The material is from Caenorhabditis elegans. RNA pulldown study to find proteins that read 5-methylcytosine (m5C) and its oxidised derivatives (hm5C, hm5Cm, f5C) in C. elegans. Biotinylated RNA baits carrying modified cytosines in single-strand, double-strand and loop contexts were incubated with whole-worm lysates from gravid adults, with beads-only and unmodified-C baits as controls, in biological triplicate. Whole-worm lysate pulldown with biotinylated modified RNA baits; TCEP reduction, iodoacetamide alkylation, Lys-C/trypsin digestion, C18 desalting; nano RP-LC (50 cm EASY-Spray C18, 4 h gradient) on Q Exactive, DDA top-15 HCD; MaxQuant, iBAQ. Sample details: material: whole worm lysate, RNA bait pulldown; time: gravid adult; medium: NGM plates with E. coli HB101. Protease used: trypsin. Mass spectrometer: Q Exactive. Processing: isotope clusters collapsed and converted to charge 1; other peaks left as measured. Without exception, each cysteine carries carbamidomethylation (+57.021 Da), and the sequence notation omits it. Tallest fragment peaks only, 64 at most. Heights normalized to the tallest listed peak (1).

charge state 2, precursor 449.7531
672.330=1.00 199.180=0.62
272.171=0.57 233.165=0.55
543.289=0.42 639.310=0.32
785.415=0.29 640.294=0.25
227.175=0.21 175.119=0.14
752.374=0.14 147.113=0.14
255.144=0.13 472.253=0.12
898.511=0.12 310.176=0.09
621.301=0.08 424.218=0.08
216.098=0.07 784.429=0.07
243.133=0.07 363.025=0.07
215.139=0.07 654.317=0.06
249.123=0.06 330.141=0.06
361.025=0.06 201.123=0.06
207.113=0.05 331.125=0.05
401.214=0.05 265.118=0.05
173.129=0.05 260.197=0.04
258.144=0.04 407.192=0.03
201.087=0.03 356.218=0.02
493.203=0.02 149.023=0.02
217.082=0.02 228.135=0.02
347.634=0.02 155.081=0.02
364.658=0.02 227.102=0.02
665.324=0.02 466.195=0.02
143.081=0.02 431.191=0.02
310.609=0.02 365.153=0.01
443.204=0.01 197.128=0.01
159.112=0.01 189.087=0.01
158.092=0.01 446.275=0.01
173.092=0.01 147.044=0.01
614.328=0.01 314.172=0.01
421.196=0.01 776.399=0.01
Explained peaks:
175.119 y1 +R
272.171 y2 +P
401.214 y3 +E
472.253 y4 +A
543.289 y5 +A
672.330 y6 +E
785.415 y7 +L
227.175 b2 +IL
356.218 b3 +E
158.092 y1-NH3
255.144 y2-NH3
654.317 y6-H2O
199.180 a2
143.081 internal AA
173.092 internal EA-CO
201.087 internal EA
215.139 internal LE-CO
227.102 internal EP
243.133 internal LE
314.172 internal LEA
Candidate sequences:
- ILEAAEPR (prob. 99%)
Chemical formula: C39H67N11O13; Monoisotopic mass: 897.4920 Da; Matched intensity: 58%; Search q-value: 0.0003; Taxon: Caenorhabditis elegans; Measured neutral mass: 897.492 Da